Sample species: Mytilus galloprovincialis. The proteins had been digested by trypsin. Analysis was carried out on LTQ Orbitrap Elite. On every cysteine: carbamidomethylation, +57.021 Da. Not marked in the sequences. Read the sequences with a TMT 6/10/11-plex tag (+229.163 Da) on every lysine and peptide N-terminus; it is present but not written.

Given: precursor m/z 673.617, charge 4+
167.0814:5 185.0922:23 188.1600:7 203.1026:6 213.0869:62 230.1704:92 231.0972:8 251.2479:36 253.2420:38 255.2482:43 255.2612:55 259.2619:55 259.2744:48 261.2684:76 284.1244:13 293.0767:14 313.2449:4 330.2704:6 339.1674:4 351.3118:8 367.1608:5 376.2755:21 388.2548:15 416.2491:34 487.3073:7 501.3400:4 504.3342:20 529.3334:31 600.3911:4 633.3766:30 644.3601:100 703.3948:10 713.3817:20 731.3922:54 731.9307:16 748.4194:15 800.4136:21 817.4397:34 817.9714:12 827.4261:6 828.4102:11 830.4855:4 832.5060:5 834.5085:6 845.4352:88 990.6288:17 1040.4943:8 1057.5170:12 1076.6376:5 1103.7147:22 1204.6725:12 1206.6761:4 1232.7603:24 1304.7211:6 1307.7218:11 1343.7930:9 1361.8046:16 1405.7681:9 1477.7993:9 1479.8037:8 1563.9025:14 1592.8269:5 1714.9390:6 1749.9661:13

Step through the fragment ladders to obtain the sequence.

The precursor m/z of 673.617 at charge 4+ translates to a neutral mass of 2690.439 Da.

From a start of water plus a proton (19.018), the y ions read from the C-terminal end:
y1 376.2755: +357.2577 = K(+229.16)
y2 504.3342: +128.0587 = Q
y3 633.3766: +129.0424 = E
y4 990.6288: +357.2522 = K(+229.16)
y5 1103.7147: +113.0859 = L/I
y6 1232.7603: +129.0456 = E
y7 1361.8046: +129.0443 = E
y9 1563.9025: +202.0979 = possibly T + T
y 1749.9661: +186.0636 = possibly W, or A + D, or E + G
MH+ minus the last y ion: 941.48 = an unread stretch

Stepping through the b ions from the N-terminus, beginning from a proton (1.007):
b1 416.2491: +415.2418 = W with the terminal +229.16
b2 529.3334: +113.0843 = L/I
b3 644.3601: +115.0267 = D
b4 731.3922: +87.0321 = S
b5 845.4352: +114.0430 = N
b7 1057.5170: +212.0818 = possibly D + P

From b 845.4352, y 1749.9661 and the neutral mass: 97.05 = P
From b 1057.5170, y 1749.9661 and the neutral mass: 115.03 = D
From b 1057.5170, y 1563.9025 and the neutral mass: 71.03 = A

These steps get as far as WLDSNPDA(202.0979 Da)EELKEQK, leaving the gaps open. L is written for L/I.

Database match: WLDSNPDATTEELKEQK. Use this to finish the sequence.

202.0979: TT, 202.095 by calculation
Total: 2690.437 Da calculated, 2690.439 Da from the precursor.

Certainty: near certain, 99%
Annotation: 376.2755 y1, 504.3342 y2, 633.3766 y3, 990.6288 y4, 1103.7147 y5, 1232.7603 y6, 1361.8046 y7, 731.9307 y8++, 1563.9025 y9, 817.9714 y10++, 1749.9661 y11, 416.2491 b1, 529.3334 b2, 644.3601 b3, 731.3922 b4, 845.4352 b5, 1057.5170 b7, 487.3073 y2-NH3, 1343.7930 y7-H2O, 713.3817 b4-H2O, 827.4261 b5-H2O, 828.4102 b5-NH3, 1040.4943 b7-NH3, 388.2548 a1, 501.3400 a2, 703.3948 a4, 817.4397 a5, 185.0922 int PD-CO, 203.1026 int TT, 213.0869 int PD, 231.0972 int TE, 284.1244 int PDA, 600.3911 int ELK, 230.1704 tag ion